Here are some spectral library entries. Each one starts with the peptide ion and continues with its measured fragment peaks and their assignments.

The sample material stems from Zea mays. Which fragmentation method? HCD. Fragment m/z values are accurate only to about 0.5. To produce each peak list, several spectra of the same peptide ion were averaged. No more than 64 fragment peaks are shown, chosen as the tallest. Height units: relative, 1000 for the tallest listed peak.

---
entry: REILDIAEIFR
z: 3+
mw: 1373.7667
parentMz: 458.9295
mz: [129.30, 155.23, 157.09, 158.13, 173.07, 175.16, 185.21, 190.08, 197.22, 201.17, 215.27, 227.16, 229.16, 233.16, 241.13, 243.24, 261.14, 269.19, 286.16, 305.22, 306.18, 314.23, 322.25, 323.20, 371.31, 372.24, 382.30, 399.26, 400.28, 418.28, 435.33, 436.36, 484.40, 495.43, 512.43, 513.37, 529.42, 546.39, 547.38, 555.42, 556.40, 564.40, 565.41, 610.46, 611.41, 617.43, 618.50, 626.57, 627.46, 628.43, 629.50, 635.45, 636.46, 637.42, 712.47, 740.53, 741.53, 748.51, 783.62, 811.57, 812.59, 863.54, 912.61, 940.58]
i: [14, 16, 35, 40, 45, 167, 12, 50, 25, 77, 30, 16, 23, 19, 30, 16, 12, 30, 46, 103, 21, 21, 119, 20, 55, 15, 13, 125, 23, 17, 236, 56, 35, 15, 70, 26, 35, 54, 26, 82, 19, 319, 102, 51, 13, 14, 16, 14, 1000, 301, 40, 302, 105, 13, 16, 161, 62, 28, 25, 45, 19, 31, 13, 30]
ion: [null, null, null, "y(1)-NH3", null, "y(1)", null, null, null, null, null, null, null, null, null, null, null, "b(2)-NH3", "b(2)", "y(2)-NH3 or b(5)-H2O 2+", null, "b(5) 2+", "y(2)", null, null, null, null, "b(3)", "b(3) 13C", null, "y(3)", "y(3) 13C", "a(4)", null, "b(4)", "b(4) 13C", null, "y(4)-H2O", null, null, null, "y(4)", "y(4) 13C", null, null, null, null, null, "b(5)", "b(5) 13C", null, "y(5)", "y(5) 13C", null, null, "b(6)", "b(6) 13C", "y(6)", null, "b(7)", "b(7) 13C", "y(7)", null, "b(8)"]
Estimated probability: 99%

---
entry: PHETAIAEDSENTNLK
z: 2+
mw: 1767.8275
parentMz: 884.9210
mz: [129.40, 130.23, 147.12, 162.13, 165.99, 199.20, 207.09, 216.20, 226.13, 235.18, 236.13, 260.29, 267.13, 284.18, 357.21, 364.24, 374.28, 465.27, 466.30, 475.35, 508.31, 518.38, 531.35, 536.33, 537.43, 552.28, 589.44, 590.45, 622.55, 631.47, 649.44, 650.42, 718.43, 720.47, 787.50, 789.51, 805.48, 806.54, 827.74, 836.83, 837.50, 841.70, 849.33, 867.54, 876.34, 877.22, 920.49, 921.52, 1049.58, 1050.70, 1120.59, 1121.62, 1221.73, 1222.73, 1223.72, 1233.75, 1234.65, 1304.78, 1305.83, 1405.78, 1406.78, 1534.79, 1535.80, 1536.80]
i: [192, 70, 89, 64, 232, 62, 135, 77, 57, 1000, 149, 57, 127, 58, 64, 208, 69, 107, 58, 103, 76, 130, 59, 228, 99, 84, 103, 84, 64, 72, 199, 105, 63, 95, 521, 118, 186, 83, 90, 226, 112, 192, 105, 114, 139, 66, 113, 65, 143, 104, 356, 231, 76, 98, 57, 133, 131, 106, 92, 165, 201, 142, 175, 57]
ion: [null, null, "y(1)", null, null, null, "a(2)", null, null, "b(2)", null, "y(2)", null, null, "y(3)-NH3", "b(3)", "y(3)", "b(4)", null, "y(4)", "a(5)", "b(5)-H2O", null, "b(5)", "b(5) 13C", null, "y(5)", null, null, "b(6)-H2O", "b(6)", "b(6) 13C", "y(6)", "b(7)", "y(7)-H2O", null, "y(7)", "y(7) 13C", null, null, null, null, null, null, null, null, "y(8)", "y(8) 13C", "y(9)", "y(9) 13C", "y(10)", "y(10) 13C", null, null, null, "y(11)", null, "y(12)", "y(12) 13C", "y(13)", null, "y(14)", null, null]
Estimated probability: 99%

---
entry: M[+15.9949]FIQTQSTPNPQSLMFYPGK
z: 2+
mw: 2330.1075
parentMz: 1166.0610
mz: [129.23, 136.04, 138.28, 147.21, 159.06, 183.34, 204.15, 212.20, 230.17, 231.29, 267.16, 268.18, 295.16, 296.29, 298.18, 300.41, 301.20, 302.26, 316.17, 323.22, 344.29, 353.13, 360.30, 373.32, 408.31, 409.33, 427.47, 438.19, 464.30, 465.33, 506.43, 536.36, 557.28, 561.43, 611.37, 620.42, 637.40, 658.46, 721.49, 742.47, 743.42, 752.72, 768.61, 769.47, 778.14, 803.67, 817.81, 833.47, 867.51, 870.76, 888.74, 907.62, 915.59, 917.55, 918.60, 942.59, 1101.86, 1144.12, 1168.83, 1249.98, 1305.79, 1378.86, 1379.87, 1567.92]
i: [214, 124, 158, 141, 193, 101, 321, 179, 148, 149, 222, 104, 493, 121, 109, 120, 1000, 149, 128, 99, 127, 123, 106, 122, 587, 229, 102, 105, 259, 107, 110, 128, 135, 120, 158, 140, 150, 98, 108, 158, 119, 133, 154, 107, 104, 110, 114, 100, 124, 99, 99, 109, 193, 104, 111, 100, 113, 118, 149, 176, 119, 295, 241, 120]
ion: ["y(1)-H2O", "immonium Y", null, "y(1)", null, null, "y(2)", null, null, null, "a(2)", null, "b(2)", null, null, null, "y(3)", null, null, null, null, null, null, null, "b(3)", "b(3) 13C", null, null, "y(4)", "y(4) 13C", null, "b(4)", null, null, "y(5)", "b(5)-NH3", "b(5)", null, null, "y(6)", null, null, null, null, null, null, null, null, null, null, null, null, null, null, null, "y(8)", null, null, null, null, null, "y(12)", "y(12) 13C", null]
Estimated probability: 99%

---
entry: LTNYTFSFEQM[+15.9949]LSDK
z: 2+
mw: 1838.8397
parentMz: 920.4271
mz: [173.13, 249.08, 262.10, 272.04, 298.19, 330.09, 462.20, 545.24, 593.27, 609.34, 613.76, 656.25, 1013.45, 1014.56, 1036.49, 1037.56, 1066.57, 1100.45, 1183.55, 1247.53, 1248.55, 1284.61, 1348.60]
i: [383, 331, 355, 263, 291, 153, 486, 283, 263, 412, 198, 277, 480, 238, 648, 229, 242, 1000, 593, 836, 372, 613, 746]
ion: [null, null, "y(2)", null, null, null, "y(4)", null, "b(5)", "y(5)", null, null, "y(8)", "y(8) 13C", null, null, null, "y(9)", null, "y(10)", "y(10) 13C", null, "y(11)"]
Estimated probability: 99%